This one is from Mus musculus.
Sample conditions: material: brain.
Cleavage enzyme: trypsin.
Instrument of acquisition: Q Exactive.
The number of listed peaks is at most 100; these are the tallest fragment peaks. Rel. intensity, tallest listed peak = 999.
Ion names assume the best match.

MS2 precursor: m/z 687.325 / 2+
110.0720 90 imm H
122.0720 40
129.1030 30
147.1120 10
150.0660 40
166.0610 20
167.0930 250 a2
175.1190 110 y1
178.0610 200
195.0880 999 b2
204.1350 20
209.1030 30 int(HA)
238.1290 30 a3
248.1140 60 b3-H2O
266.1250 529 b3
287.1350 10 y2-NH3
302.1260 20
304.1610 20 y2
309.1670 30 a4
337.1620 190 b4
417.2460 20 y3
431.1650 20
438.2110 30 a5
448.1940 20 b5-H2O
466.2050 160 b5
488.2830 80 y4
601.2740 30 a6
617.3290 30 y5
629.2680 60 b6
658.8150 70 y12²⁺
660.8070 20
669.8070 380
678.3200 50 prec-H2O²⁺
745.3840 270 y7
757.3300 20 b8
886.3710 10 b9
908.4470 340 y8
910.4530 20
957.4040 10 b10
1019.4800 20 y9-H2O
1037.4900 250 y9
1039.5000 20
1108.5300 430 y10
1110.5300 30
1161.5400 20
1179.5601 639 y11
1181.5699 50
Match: GHAAEYGAEALER
Chance of being right: 99%
Modified residues: none
Formula: C58H88N18O21
Calculated mass: 1372.6371 Da
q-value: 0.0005
From protein: Hemoglobin subunit alpha (HBA, P01966)
Species: Bos taurus
Neutral mass: 1372.635 Da
Specificity: one end was not made by the enzyme
Residues the ladder does not order: G7-A8